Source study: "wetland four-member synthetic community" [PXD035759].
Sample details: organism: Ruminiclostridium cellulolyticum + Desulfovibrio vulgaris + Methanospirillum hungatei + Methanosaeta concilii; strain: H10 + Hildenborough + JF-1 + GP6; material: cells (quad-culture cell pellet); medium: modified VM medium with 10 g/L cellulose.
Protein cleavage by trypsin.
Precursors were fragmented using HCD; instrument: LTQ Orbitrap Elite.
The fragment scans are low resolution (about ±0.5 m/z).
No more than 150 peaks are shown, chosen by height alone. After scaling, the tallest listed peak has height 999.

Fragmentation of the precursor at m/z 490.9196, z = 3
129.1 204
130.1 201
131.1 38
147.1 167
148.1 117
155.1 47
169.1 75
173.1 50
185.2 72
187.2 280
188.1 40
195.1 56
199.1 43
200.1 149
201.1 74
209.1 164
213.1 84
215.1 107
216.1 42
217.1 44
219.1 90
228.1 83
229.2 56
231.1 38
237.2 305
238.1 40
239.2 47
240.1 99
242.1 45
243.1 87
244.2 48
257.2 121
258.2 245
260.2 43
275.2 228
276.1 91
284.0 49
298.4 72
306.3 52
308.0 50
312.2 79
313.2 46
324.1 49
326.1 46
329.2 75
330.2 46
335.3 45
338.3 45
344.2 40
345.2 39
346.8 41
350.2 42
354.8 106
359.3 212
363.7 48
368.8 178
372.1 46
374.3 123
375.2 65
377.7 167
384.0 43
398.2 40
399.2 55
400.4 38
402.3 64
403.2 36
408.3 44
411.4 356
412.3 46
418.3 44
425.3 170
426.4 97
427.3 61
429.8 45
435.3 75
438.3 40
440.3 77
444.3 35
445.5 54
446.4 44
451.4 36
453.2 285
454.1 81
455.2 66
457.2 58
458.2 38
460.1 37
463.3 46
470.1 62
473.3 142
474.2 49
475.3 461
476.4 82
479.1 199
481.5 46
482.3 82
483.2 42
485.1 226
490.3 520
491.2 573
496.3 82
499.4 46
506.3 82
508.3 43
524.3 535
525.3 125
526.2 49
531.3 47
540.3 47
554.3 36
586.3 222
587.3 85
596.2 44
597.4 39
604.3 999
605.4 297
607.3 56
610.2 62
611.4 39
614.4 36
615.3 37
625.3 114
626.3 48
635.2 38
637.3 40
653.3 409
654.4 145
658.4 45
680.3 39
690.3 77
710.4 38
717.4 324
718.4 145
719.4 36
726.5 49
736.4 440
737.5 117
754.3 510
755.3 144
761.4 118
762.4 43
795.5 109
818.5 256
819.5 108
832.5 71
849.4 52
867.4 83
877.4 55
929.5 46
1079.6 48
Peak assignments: 147.1 y1 +K, 275.2 y2 +Q, 374.3 y3 +V, 475.3 y4 +T, 604.3 y5 +E, 717.4 y6 +I, 359.3 y6++, 818.5 y7 +T, 237.2 b2 +HV, 453.2 b4 +SE, 524.3 b5 +A, 653.3 b6 +E, 754.3 b7 +T, 377.7 b7++, 867.4 b8 +I, 129.1 y1-H2O, 257.2 y2-H2O, 258.2 y2-NH3, 586.3 y5-H2O, 219.1 b2-H2O, 506.3 b5-H2O, 736.4 b7-H2O, 368.8 b7-H2O++, 209.1 a2, 496.3 a5, 485.1 p-H2O+++, 454.1 b4 13C, 476.4 y4 13C, 525.3 b5 13C, 605.4 y5 13C, 654.4 b6 13C, 718.4 y6 13C, 737.5 b7-H2O 13C, 755.3 b7 13C, 819.5 y7 13C
Proposed peptides:
  HVSEAETIETVQK (0.99)
Mods: none; Monoisotopic mass: 1469.7362 Da; Precursor error: +0.5 ppm; Share of listed intensity explained: 50%; Source protein: Chemotaxis protein CheA (Ccel_2027, B8I3N0); Taxon: Ruminiclostridium cellulolyticum; Precursor neutral mass: 1469.737 Da; Stretches of unproven order: H1-V2, S3-E4